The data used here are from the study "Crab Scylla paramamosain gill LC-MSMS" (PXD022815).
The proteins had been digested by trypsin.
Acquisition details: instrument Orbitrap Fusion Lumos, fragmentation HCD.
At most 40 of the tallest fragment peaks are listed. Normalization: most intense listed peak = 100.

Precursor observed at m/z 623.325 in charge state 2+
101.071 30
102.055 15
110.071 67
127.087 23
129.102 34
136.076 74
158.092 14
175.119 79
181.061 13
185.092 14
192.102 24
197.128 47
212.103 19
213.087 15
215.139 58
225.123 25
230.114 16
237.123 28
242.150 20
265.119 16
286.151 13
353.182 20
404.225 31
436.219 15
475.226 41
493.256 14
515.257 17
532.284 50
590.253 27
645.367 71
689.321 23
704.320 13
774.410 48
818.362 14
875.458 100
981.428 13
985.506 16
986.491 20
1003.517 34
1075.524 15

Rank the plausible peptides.
ELQTEIQTQR - 0.99

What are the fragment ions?
875.458 (y7); 175.119 (y1); 645.367 (y5); 215.139 (a2); 532.284 (y4); 774.410 (y6); 1003.517 (y8); 404.225 (y3); 101.071 (imm. Q); 225.123 (b2-H2O); 353.182 (b3-H2O); 986.491 (y8-NH3); 242.150 (LQ internal); 212.103 (QT-H2O internal); 515.257 (y4-NH3); 230.114 (QT internal); 985.506 (y8-H2O); 102.055 (a1); 493.256 (y8-H2O++); 158.092 (y1-NH3); 286.151 (y2-NH3)

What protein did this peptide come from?
Cartilage oligomeric matrix protein (O3P69_018961, A0AAW0SIJ1), residues 109 to 118.

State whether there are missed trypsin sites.
None were missed.